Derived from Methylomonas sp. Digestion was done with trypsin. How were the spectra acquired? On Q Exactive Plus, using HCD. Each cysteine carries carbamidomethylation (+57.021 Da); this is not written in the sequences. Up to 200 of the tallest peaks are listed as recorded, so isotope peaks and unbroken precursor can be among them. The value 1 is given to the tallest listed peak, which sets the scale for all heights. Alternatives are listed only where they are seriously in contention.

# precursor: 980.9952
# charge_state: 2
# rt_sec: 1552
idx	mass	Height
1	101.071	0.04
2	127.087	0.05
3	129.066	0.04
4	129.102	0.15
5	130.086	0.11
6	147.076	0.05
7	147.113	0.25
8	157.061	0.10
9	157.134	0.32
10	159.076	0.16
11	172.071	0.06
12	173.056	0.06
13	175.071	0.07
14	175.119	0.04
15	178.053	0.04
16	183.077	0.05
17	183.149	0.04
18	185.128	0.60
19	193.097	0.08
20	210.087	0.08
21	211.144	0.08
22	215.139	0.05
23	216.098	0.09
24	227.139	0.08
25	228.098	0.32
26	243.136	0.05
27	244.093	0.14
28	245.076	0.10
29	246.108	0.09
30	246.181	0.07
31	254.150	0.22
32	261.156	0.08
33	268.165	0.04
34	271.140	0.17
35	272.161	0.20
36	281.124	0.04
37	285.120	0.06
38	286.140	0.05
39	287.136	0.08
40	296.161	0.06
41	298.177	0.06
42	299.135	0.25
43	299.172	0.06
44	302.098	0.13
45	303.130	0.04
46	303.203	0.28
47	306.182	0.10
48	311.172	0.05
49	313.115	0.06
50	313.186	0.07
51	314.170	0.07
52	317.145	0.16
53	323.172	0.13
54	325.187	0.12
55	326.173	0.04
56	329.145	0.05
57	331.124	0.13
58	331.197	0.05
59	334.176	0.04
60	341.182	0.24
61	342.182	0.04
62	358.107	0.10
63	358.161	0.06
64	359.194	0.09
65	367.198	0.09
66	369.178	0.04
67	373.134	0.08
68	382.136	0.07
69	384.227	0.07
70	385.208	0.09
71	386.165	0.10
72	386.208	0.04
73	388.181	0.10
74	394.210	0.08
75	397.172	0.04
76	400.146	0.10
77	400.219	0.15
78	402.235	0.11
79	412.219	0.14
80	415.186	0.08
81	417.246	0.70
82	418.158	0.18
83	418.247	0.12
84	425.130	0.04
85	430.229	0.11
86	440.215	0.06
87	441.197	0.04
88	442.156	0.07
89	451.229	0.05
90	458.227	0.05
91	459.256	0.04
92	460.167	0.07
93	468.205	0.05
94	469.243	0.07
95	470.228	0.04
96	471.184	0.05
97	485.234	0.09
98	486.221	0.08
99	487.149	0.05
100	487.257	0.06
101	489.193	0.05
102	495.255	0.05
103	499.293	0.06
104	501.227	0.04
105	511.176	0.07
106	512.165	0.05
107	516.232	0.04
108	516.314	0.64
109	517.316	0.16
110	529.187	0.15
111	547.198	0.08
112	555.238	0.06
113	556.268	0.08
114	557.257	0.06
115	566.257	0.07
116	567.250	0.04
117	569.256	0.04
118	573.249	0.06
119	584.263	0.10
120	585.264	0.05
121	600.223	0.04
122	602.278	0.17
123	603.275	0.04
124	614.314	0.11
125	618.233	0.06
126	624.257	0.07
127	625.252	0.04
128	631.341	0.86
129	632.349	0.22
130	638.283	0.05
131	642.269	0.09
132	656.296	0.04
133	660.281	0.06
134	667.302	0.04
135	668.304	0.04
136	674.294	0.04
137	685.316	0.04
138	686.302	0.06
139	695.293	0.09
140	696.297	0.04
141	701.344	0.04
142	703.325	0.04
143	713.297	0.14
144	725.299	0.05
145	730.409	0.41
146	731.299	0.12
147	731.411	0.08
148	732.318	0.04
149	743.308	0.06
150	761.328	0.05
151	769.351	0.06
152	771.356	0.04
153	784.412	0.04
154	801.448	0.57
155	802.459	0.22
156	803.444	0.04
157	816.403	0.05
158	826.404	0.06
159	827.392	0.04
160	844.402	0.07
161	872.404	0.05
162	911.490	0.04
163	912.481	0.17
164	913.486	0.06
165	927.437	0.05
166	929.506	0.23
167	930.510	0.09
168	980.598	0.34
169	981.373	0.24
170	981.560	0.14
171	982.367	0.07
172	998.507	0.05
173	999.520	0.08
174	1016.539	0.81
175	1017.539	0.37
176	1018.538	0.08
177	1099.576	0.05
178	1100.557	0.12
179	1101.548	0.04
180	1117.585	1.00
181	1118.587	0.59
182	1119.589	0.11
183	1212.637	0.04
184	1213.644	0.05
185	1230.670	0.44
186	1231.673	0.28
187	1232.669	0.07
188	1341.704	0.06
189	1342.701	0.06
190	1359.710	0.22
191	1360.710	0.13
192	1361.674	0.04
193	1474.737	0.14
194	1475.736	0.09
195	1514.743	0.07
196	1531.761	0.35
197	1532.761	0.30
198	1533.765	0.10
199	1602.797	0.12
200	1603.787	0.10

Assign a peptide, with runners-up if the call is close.
1. LASSAGDELTSQAVDVNGVK (99%)

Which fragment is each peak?
  1117.585 y11
  631.341 y6
  1016.539 y10
  417.246 y4
  516.314 y5
  185.128 b2
  1118.587 y11 isotope
  801.448 y8
  1230.670 y12
  730.409 y7
  1017.539 y10 isotope
  1531.761 y15
  157.134 a2
  228.098 int. ASS-H2O
  1532.761 y15 isotope
  303.203 y3
  1231.673 y12 isotope
  147.113 y1
  299.135 int. TSQ-H2O
  341.182 b4-H2O
  929.506 y9
  254.150 b3-H2O
  632.349 y6 isotope
  1359.710 y13
  272.161 b3
  912.481 y9-NH3
  602.278 b7
  271.140 int. VNG
  159.076 int. AS
  317.145 int. TSQ
  517.316 y5 isotope
  400.219 y4-NH3
  129.102 y1-H2O
  244.093 int. AGD
  412.219 b5-H2O
  1474.737 y14
  1360.710 y13 isotope
  331.124 int. SAGD
  302.098 int. GDE
  418.247 y4 isotope
  1100.557 y11-NH3
  1602.797 y16
  1119.589 y11 2nd isotope
  402.235 a5
  130.086 y1-NH3
  430.229 b5
  614.314 y6-NH3
  386.165 int. DVNG
  157.061 int. SS-H2O
  388.181 int. TSQA
  1603.787 y16 isotope
  1533.765 y15 2nd isotope
  584.263 b7-H2O
  245.076 int. DE
  216.098 int. SQ
  246.108 int. ASS
  359.194 b4
  930.510 y9 isotope
  1475.736 y14 isotope
  385.208 int. AVDV
  373.134 int. AGDE
  415.186 int. GDEL
  999.520 y10-NH3
  1018.538 y10 2nd isotope
  287.136 int. SQA
  731.411 y7 isotope
  314.170 int. VDV
  469.243 b6-H2O
  1232.669 y12 2nd isotope
  246.181 y2
  175.071 int. SS
  1514.743 y15-NH3
  844.402 b9
  299.172 int. QAV
  173.056 int. GD
  1342.701 y13-H2O isotope
  1341.704 y13-H2O
  913.486 y9-NH3 isotope
  499.293 y5-NH3
  358.161 int. DEL
  172.071 int. NG
  1099.576 y11-H2O
  243.136 int. EL
  1213.644 y12-NH3
  585.264 b7-H2O isotope
  147.076 int. SS-CO
  331.197 a4
  329.145 int. DVN
  286.140 int. AVD
  215.139 int. LT
  927.437 b10-H2O
  101.071 imm Q
  911.490 y9-H2O
  342.182 b4-H2O isotope
  386.208 int. AVDV isotope
  303.130 int. SSAG
  129.066 int. AG
  784.412 y8-NH3

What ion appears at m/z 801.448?
m/z 801.448 corresponds to y8, i.e. the last 8 residues (AVDVNGVK), charge 1+.

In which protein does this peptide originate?
Alanine--tRNA ligase (alaS, A0AA91DFF9, Methylomonas koyamae), residues 743 to 762.